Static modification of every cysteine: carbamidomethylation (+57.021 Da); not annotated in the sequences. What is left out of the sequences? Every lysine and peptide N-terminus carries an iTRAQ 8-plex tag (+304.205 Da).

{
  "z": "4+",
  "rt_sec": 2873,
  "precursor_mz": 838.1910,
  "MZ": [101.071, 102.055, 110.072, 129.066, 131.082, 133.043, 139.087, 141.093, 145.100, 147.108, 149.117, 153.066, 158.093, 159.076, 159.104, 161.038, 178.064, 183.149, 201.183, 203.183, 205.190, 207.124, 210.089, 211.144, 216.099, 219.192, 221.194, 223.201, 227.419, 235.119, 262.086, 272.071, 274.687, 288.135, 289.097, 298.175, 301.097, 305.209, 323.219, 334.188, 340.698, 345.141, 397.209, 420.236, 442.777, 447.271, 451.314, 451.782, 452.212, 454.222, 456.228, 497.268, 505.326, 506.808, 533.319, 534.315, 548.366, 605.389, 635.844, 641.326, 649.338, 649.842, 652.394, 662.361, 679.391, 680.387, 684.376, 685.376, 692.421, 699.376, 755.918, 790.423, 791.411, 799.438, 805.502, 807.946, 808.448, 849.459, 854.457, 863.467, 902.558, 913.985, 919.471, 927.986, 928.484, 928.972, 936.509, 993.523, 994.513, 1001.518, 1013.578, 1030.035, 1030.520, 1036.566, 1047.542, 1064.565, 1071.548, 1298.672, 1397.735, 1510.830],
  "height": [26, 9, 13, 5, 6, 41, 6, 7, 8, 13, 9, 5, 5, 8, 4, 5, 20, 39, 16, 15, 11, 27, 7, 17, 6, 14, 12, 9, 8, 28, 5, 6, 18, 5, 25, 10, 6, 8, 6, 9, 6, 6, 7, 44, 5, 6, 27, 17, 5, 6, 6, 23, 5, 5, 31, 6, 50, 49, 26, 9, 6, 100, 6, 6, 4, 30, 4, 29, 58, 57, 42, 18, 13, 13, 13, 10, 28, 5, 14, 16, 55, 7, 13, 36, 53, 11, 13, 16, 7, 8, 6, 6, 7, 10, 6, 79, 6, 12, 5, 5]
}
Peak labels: 451.314 (y1); 548.366 (y2); 274.687 (y2++); 605.389 (y3); 692.421 (y4); 805.502 (y5); 902.558 (y6); 451.782 (y6++); 420.236 (b1); 533.319 (b2); 680.387 (b3); 808.448 (b4); 936.509 (b5); 993.523 (b6); 1064.565 (b7); 1298.672 (b9); 649.842 (b9++); 1397.735 (b10); 699.376 (b10++); 1510.830 (b11); 755.918 (b11++); 799.438 (b12++); 863.467 (b13++); 927.986 (b14++); 1001.518 (b15++); 1030.035 (b16++); 442.777 (y6-H2O++); 1013.578 (y7-NH3); 506.808 (y7-H2O++); 791.411 (b4-NH3); 919.471 (b5-NH3); 1047.542 (b7-NH3); 641.326 (b9-NH3++); 790.423 (b12-H2O++); 854.457 (b13-H2O++); 1071.548 (b17-H2O++); 505.326 (a2); 652.394 (a3); 1036.566 (a7); 129.066 (int. GA); 131.082 (int. GT-CO); 159.076 (int. GT); 183.149 (int. PL-CO); 207.124 (int. PH-CO); 211.144 (int. PL); 216.099 (int. SQ); 235.119 (int. PH); 262.086 (int. TC); 289.097 (int. CQ); 298.175 (int. PLS); 334.188 (int. PHV); 345.141 (int. SQE); 447.271 (int. PHVI); 662.361 (int. PHVISQ); 101.071 (imm Q); 102.055 (imm E); 110.072 (imm H); 133.043 (imm C(cam)); 305.209 (tag ion); 928.484 (b14++ isotope)
Hits:
1. DLFQQGAPHVISQEFGTCQPLSGPK [confident, 99%]
Modified residues: only the fixed ones
Chemical formula: C135[13C]14H233N39[15N]2O44S
Theoretical neutral mass: 3348.7386 Da
Error: -1.1 ppm
Matched intensity: 78%
Backbone bonds with an ion: 21 of 24
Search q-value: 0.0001

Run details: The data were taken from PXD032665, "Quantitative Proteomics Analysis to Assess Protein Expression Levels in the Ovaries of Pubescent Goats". The sample is from Capra hircus. Experimental condition: strain: Anhui white goat; material: ovary; itraq mix: prepubertal and pubertal ovaries. Digested with trypsin. Instrument | Q Exactive HF.